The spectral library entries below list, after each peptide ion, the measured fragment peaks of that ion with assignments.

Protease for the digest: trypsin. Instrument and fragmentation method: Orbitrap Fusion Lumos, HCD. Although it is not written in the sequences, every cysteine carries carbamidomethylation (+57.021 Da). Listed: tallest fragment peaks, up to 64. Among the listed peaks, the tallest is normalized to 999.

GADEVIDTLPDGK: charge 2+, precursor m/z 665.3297
143.587 | 92
157.097 | 102
159.076 | 130
161.223 | 113
167.897 | 93
187.355 | 89
204.134 | 107 (y2)
221.947 | 104
244.093 | 340 (b3)
245.077 | 379 (DE internal)
298.139 | 122
340.020 | 102
344.145 | 240 (DEV internal)
373.135 | 167 (b4)
398.201 | 146 (y4-H2O)
416.213 | 999 (y4)
589.084 | 122
630.341 | 235 (y6)
688.336 | 239
745.371 | 327 (y7)
858.454 | 705 (y8)
916.440 | 140
957.515 | 176 (y9)
1031.476 | 480
1144.551 | 159
Estimated confidence: confident

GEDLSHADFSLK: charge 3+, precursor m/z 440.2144
141.066 | 876
142.049 | 47
147.076 | 61
147.113 | 352 (y1)
159.076 | 999 (a2)
175.119 | 65
179.093 | 37
181.060 | 46
187.071 | 368 (b2)
197.103 | 35 (SH-CO internal)
201.123 | 531 (LS internal)
208.071 | 58
217.133 | 85
219.149 | 228
225.097 | 188 (SH internal)
227.066 | 67 (ED-H2O internal)
229.118 | 101 (DL internal)
244.129 | 613
244.166 | 48
245.077 | 44 (ED internal)
247.144 | 74
260.197 | 109 (y2)
302.099 | 56 (b3)
324.130 | 41 (HAD internal)
347.228 | 95 (y3)
354.729 | 37
404.168 | 39 (b8-H2O^2)
409.213 | 435 (y7^2)
411.162 | 40 (SHAD internal)
421.169 | 34 (ADFS internal)
425.213 | 42
428.871 | 42
443.725 | 61 (y8-H2O^2)
452.728 | 557 (y8^2)
458.309 | 42
490.239 | 45
494.296 | 165 (y4)
500.267 | 46 (y9-H2O^2)
509.270 | 132 (y9^2)
524.246 | 81
540.220 | 43
557.780 | 99 (y10-H2O^2)
558.230 | 48
561.278 | 64
566.784 | 426 (y10^2)
571.386 | 44
609.322 | 113 (y5)
622.304 | 33 (y11-H2O^2)
622.799 | 53
627.251 | 49
632.314 | 422
636.314 | 39
639.274 | 87 (b6)
645.262 | 50
653.301 | 46
680.359 | 423 (y6)
731.383 | 47
740.331 | 48
758.347 | 46
786.341 | 94
817.419 | 169 (y7)
855.361 | 155
873.371 | 68
904.448 | 224 (y8)
Estimated confidence: confident

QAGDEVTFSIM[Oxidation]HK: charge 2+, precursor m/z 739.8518
155.082 | 412
172.108 | 560 (a2)
173.056 | 213 (GD internal)
185.989 | 144
212.102 | 217
226.118 | 207
245.077 | 214 (DE internal)
284.171 | 460 (y2)
302.099 | 291 (GDE internal)
306.121 | 130
309.119 | 353
325.082 | 160
327.129 | 221
345.140 | 524
355.125 | 684 (b4-NH3)
402.160 | 207
431.207 | 317 (y3)
466.158 | 198
480.295 | 188 (y4-CH4SO)
483.180 | 207 (b5-H2O)
484.167 | 604 (b5-NH3)
567.324 | 246 (y5-CH4SO)
583.237 | 152 (b6-NH3)
600.261 | 204 (b6)
608.419 | 149
631.322 | 507 (y5)
698.846 | 659
730.844 | 682 (precursor-H2O^2)
778.392 | 315 (y6)
815.439 | 794 (y7-CH4SO)
851.385 | 395
861.432 | 230 (y7-H2O)
879.438 | 999 (y7)
908.412 | 405
920.449 | 191
978.506 | 441 (y8)
1029.106 | 157
1107.553 | 189 (y9)
1133.514 | 191
1215.599 | 177 (y11-CH4SO)
1279.605 | 460 (y11)
1280.591 | 264
1350.593 | 177
Estimated confidence: confident

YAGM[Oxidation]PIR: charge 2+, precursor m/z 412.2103
86.566 | 31
102.511 | 26
104.941 | 44
107.021 | 27
110.071 | 54
114.079 | 30
119.050 | 27
129.102 | 39
136.076 | 999 (imm. Y)
139.616 | 32
141.796 | 27
147.044 | 40
173.129 | 28
175.119 | 113 (y1)
179.280 | 28
201.298 | 27
207.113 | 496 (a2)
207.124 | 32
223.154 | 26
235.108 | 142 (b2)
292.129 | 100 (b3)
368.228 | 54 (y3-NH3)
371.239 | 36
371.697 | 47
376.870 | 40
380.211 | 57 (precursor-CH4SO^2)
385.255 | 333 (y3)
498.286 | 31
523.747 | 32
525.313 | 417 (y5-CH4SO)
532.287 | 35 (y4)
589.310 | 381 (y5)
596.351 | 319 (y6-CH4SO)
660.349 | 235 (y6)
666.277 | 30
Estimated confidence: confident